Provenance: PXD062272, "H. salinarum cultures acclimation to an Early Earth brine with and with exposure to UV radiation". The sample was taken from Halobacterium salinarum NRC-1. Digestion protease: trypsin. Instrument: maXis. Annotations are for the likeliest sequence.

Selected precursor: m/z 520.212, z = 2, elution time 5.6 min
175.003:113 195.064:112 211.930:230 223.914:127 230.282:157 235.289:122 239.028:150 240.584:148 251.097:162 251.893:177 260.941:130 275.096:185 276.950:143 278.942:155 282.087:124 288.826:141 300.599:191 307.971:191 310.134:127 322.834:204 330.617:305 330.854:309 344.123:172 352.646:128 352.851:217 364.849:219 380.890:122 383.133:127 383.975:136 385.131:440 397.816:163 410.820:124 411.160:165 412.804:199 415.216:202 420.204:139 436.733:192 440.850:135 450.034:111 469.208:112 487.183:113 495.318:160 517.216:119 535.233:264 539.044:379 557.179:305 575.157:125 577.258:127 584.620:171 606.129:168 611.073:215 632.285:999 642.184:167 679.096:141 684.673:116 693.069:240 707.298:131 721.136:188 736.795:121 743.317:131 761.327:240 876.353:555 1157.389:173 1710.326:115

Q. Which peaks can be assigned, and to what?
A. 420.204 [y4]; 535.233 [y5]; 632.285 [y6]; 761.327 [y7]; 876.353 [y8]; 743.317 [y7-H2O]; 487.183 [b4-H2O]; 385.131 [PDGD internal]

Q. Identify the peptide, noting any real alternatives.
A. YDEPDGDTK
Conf.: 0.99
Next best: n/a

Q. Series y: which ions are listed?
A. y4, y5, y6, y7 and y8.

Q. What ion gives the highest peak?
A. It is y6 at m/z 632.285: the last 6 residues (PDGDTK), charge 1+.